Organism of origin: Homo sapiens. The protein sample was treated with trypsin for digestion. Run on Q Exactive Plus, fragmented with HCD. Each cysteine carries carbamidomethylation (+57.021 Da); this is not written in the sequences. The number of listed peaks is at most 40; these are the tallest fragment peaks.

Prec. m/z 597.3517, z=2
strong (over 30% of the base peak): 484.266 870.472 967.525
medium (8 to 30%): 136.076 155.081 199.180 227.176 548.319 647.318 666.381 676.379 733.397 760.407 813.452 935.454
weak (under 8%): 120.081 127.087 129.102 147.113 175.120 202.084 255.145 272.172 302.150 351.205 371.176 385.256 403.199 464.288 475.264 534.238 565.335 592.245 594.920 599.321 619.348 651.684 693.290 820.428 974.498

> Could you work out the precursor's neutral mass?
Applying (m/z − 1.00728) × 2 yields 1192.689 Da.

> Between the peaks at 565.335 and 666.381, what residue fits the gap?
The spacing comes out at 101.046. That corresponds to threonine (T), residue mass 101.048.

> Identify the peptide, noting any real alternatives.
LLPGFTTLGFK
Confidence: high, 99%

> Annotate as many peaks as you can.
147.11 y1 +K
351.21 y3 +GF
464.29 y4 +L
565.34 y5 +T
666.38 y6 +T
813.45 y7 +F
870.47 y8 +G
967.53 y9 +P
484.27 y9^2
227.18 b2 +LL
129.10 y1-18
475.26 y9-18^2
199.18 a2
127.09 int PG-28
155.08 int PG
302.15 int PGF
403.20 int PGFT
120.08 immonium F